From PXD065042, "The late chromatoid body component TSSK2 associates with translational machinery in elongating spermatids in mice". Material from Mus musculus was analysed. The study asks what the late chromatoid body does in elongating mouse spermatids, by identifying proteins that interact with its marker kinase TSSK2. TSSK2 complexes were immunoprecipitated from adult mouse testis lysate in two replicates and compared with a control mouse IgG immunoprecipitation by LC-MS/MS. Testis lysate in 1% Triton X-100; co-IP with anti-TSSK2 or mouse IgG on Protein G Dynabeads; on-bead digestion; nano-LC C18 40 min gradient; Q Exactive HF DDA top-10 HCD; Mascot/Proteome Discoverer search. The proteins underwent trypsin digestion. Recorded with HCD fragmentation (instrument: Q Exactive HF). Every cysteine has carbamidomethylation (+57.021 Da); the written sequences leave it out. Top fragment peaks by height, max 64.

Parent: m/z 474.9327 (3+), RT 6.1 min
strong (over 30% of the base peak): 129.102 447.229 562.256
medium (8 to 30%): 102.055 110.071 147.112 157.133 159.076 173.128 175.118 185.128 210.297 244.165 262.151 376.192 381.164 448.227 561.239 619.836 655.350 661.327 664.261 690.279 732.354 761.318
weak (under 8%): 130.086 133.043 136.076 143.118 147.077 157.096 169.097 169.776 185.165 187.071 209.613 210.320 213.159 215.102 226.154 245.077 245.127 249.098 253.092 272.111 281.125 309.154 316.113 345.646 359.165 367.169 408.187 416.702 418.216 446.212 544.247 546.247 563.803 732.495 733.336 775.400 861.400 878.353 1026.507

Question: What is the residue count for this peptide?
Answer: 12 residues long.

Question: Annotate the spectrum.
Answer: 147.112 is y1 | 244.165 is y2 | 1026.507 is y8 | 619.836 is y10 2+ | 655.350 is y11 2+ | 185.128 is b2 | 129.102 is y1-H2O | 130.086 is y1-NH3 | 226.154 is y2-H2O | 448.227 is y7-NH3 2+ | 157.133 is a2 | 110.071 is imm. H | 133.043 is imm. C(cam)

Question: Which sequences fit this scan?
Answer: IAIVNHDKCKPK
ID confidence: 99%
Competing matches: none in contention

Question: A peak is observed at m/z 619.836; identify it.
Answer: The signal at m/z 619.836 corresponds to y10 2+, namely the last 10 residues (IVNHDKCKPK), charge 2+.

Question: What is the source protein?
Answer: ATP-binding cassette sub-family E member 1 (Abce1, P61222), residues 8 to 19.

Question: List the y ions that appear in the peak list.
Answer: y1, y2, y8, y10 and y11.

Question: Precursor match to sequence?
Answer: m/z (calc) = 474.9344; error = -3.5 ppm.